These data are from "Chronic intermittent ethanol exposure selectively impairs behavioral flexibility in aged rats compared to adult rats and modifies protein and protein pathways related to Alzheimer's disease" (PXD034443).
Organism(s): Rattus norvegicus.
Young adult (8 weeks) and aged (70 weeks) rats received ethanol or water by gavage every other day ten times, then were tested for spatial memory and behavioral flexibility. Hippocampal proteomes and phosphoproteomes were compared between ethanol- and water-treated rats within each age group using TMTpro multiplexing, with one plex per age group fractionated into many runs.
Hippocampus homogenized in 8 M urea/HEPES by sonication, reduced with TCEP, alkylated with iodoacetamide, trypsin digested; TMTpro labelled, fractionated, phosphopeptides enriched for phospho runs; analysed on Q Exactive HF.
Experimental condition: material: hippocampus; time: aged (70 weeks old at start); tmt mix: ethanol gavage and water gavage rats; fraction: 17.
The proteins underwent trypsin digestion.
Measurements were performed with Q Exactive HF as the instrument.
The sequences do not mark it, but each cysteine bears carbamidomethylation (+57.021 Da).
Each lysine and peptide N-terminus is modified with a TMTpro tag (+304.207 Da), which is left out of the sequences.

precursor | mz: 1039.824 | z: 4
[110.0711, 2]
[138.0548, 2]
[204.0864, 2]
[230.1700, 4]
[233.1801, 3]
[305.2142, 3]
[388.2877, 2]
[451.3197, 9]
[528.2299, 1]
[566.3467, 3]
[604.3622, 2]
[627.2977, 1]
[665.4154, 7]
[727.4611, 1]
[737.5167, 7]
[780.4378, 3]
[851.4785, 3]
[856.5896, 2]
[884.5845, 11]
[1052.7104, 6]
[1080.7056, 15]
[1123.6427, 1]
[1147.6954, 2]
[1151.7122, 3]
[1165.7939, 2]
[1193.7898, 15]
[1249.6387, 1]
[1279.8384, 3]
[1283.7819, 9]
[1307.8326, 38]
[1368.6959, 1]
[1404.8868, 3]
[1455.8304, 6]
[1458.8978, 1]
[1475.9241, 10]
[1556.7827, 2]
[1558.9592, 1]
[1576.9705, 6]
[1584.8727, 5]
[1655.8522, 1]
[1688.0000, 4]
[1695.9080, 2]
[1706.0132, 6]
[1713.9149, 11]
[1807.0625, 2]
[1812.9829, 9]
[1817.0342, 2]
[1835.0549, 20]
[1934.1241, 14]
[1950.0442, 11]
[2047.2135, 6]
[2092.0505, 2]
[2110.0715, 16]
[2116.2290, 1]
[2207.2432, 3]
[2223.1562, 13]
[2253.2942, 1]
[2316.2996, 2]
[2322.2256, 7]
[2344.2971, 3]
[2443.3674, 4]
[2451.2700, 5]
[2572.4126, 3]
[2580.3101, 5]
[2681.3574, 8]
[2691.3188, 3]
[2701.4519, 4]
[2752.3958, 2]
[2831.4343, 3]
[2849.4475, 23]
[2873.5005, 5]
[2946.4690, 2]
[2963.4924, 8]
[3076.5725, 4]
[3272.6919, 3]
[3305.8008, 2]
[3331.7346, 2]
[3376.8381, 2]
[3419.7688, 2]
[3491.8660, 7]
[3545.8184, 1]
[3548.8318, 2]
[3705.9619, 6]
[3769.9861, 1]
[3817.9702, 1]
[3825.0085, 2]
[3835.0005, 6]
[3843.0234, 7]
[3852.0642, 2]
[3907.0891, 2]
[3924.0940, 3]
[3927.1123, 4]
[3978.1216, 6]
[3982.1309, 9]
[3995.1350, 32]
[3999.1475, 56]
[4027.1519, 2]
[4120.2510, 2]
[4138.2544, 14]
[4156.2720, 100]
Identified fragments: 110.07 [imm H] | 305.21 [cleaved tag] | 451.32 [y1] | 528.23 [internal PATEE] | 566.35 [y2] | 627.30 [internal PATEEV] | 665.42 [y3] | 737.52 [b1] | 780.44 [y4] | 851.48 [y5] | 856.59 [a2] | 884.58 [b2] | 1052.71 [a4] | 1080.71 [b4] | 1165.79 [a5] | 1193.79 [b5] | 1279.84 [a6] | 1283.78 [y6] | 1307.83 [b6] | 1404.89 [b7] | 1455.83 [y8] | 1458.90 [b8-NH3] | 1475.92 [b8] | 1558.96 [b9-H2O] | 1576.97 [b9] | 1584.87 [y9] | 1688.00 [b10-H2O] | 1695.91 [y10-H2O] | 1706.01 [b10] | 1713.91 [y10] | 1807.06 [a11] | 1812.98 [y11] | 1817.03 [b11-H2O] | 1835.05 [b11] | 1934.12 [b12] | 1950.04 [y12] | 2047.21 [b13] | 2092.05 [y13-H2O] | 2110.07 [y13] | 2207.24 [b14] | 2223.16 [y14] | 2316.30 [a15] | 2322.23 [y15] | 2344.30 [b15] | 2443.37 [b16] | 2451.27 [y16] | 2572.41 [b17] | 2580.31 [y17] | 2681.36 [y18] | 2701.45 [b18] | 2752.40 [y19] | 2831.43 [y20-H2O] | 2849.45 [y20] | 2873.50 [b20] | 2946.47 [y21-NH3] | 2963.49 [y21] | 3076.57 [y22] | 3272.69 [y24] | 3305.80 [b21] | 3376.84 [b22] | 3419.77 [y25] | 3491.87 [b23] | 3705.96 [b25] | 4156.27 [parent]
First choice: KFPVLNPATEEVICHVEEGDKADVDK [50%]; alternatively KFPVINPATEEVICHVEEGDKADVDK [50%]
Measured neutral mass: 4155.267 Da